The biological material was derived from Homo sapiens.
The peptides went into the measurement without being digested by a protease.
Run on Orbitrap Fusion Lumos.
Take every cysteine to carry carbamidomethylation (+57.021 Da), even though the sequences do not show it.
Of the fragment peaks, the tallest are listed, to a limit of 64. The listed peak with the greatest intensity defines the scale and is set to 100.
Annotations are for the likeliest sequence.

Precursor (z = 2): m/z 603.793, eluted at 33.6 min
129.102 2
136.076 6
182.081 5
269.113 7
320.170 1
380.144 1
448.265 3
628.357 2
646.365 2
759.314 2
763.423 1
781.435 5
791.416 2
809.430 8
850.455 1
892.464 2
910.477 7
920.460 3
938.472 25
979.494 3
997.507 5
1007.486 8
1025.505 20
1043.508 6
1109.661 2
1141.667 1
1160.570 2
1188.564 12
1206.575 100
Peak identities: parent 1206.575 | b7 938.472 | b8 1025.505 | b8-H2O 1007.486 | b6 809.430 | y2 269.113 | a7 910.477 | y8 1043.508 | Y immonium 136.076 | a6 781.435 | y1 182.081 | a8 997.507 | b7-H2O 920.460 | b3 448.265 | b5-H2O 628.357 | y6 759.314 | b5 646.365 | b6-H2O 791.416 | y3-H2O 380.144 | b2 320.170
Shortlist:
#1 YRKPTYESY: 99%
Elemental formula: C56H79N13O17
Calculated monoisotopic mass: 1205.5717 Da
Bonds covered: 7 of 8
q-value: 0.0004
Source protein: Copper-transporting ATPase 1 (ATP7A, Q04656)
Position in protein: 1410-1418
Species: Homo sapiens
Residues whose order the peaks leave open: P4-T5